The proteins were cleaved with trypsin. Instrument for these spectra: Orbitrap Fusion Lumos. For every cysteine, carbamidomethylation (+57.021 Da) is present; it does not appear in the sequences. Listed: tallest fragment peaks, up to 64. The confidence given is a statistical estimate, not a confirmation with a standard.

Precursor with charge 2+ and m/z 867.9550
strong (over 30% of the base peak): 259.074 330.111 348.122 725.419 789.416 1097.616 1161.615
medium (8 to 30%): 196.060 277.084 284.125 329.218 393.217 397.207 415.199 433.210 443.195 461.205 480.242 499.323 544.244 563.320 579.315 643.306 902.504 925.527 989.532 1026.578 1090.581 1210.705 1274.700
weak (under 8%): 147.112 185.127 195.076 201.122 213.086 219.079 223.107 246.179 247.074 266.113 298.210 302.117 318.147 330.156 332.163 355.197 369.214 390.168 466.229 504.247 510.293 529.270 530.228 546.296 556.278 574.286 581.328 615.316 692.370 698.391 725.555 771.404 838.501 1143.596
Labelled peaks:
* 147.11 = y1
* 185.13 = internal-AL
* 201.12 = internal-SL
* 213.09 = b2-CH4SO
* 219.08 = internal-M[Oxidation]A
* 246.18 = y2
* 259.07 = b2-H2O
* 277.08 = b2
* 284.13 = b3-CH4SO
* 298.21 = internal-ALL
* 318.15 = internal-GIM[Oxidation]
* 329.22 = y3-CH4SO
* 330.11 = b3-H2O
* 332.16 = internal-M[Oxidation]AL
* 348.12 = b3
* 393.22 = y3
* 397.21 = b4-CH4SO
* 433.21 = a4
* 443.20 = b4-H2O
* 461.21 = b4
* 499.32 = y5-CH4SO
* 510.29 = b5-CH4SO
* 544.24 = internal-PEGIM[Oxidation]
* 546.30 = y5-NH3
* 556.28 = b5-H2O
* 563.32 = y5
* 574.29 = b5
* 581.33 = b6-CH4SO
* 643.31 = internal-PEGIM[Oxidation]V
* 692.37 = y6
* 725.42 = y7-CH4SO
* 771.40 = y7-H2O
* 789.42 = y7
* 838.50 = y8-CH4SO
* 902.50 = y8
* 925.53 = y9-CH4SO
* 989.53 = y9
* 1026.58 = y10-CH4SO
* 1090.58 = y10
* 1097.62 = y11-CH4SO
* 1143.60 = y11-H2O
* 1161.62 = y11
* 1210.71 = y12-CH4SO
* 1274.70 = y12
Proposed sequence: EM[Oxidation]ALLATSLPEGIM[Oxidation]VK
Confidence: very strong, 99%
Mods: oxidation on M2 and oxidation on M14 | Formula: C75H131N17O25S2